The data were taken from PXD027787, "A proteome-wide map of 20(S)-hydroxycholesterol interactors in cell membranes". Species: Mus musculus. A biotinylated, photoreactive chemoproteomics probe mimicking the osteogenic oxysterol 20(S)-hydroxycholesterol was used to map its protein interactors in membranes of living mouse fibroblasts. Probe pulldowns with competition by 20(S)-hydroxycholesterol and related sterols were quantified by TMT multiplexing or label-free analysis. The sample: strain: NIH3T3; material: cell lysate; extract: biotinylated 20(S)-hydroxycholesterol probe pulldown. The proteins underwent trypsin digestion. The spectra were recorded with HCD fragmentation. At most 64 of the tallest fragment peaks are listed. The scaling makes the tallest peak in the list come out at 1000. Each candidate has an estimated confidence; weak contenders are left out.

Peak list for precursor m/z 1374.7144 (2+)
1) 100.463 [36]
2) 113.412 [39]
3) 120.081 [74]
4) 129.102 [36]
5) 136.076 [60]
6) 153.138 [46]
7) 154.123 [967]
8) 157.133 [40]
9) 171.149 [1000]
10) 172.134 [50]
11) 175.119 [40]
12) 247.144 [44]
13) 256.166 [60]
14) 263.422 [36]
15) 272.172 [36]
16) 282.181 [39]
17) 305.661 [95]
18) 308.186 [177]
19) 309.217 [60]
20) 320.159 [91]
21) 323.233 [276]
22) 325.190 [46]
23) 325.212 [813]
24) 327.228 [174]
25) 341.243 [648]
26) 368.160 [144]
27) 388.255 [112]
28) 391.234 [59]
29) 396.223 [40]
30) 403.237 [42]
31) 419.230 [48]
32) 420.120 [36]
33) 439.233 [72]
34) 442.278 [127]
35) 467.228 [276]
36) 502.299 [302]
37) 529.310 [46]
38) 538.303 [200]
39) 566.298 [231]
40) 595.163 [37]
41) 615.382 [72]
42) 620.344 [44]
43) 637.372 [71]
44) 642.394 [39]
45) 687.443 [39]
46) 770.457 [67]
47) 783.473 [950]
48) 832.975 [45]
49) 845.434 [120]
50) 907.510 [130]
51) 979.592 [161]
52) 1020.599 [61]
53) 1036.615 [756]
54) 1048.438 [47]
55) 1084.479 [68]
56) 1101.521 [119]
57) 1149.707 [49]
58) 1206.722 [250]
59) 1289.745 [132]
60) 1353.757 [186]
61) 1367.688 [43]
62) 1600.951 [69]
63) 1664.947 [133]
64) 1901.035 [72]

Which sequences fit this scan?
VVGYFVSGC(+57.02)DPTIM(+15.99)GIGPVPAINGALK (near certain, 99%)

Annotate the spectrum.
y4 388.255
y5 502.299
y6 615.382
y8 783.473
y10 979.592
y11 1036.615
y12 1149.707
y13 1206.722
y14 1353.757
y17 1664.947
y17++ 832.975
b3 256.166
b4 419.230
b5 566.298
b10 1084.479
y1-H2O 129.102
y17-CH4SO 1600.951
a2 171.149
a4 391.234
a5 538.303
internal FV 247.144
internal PAI 282.181
internal VGY 320.159
internal GYF 368.160
internal PAIN 396.223
internal SGC(+57.02)D 420.120
internal VGYF 467.228
immonium F 120.081
immonium Y 136.076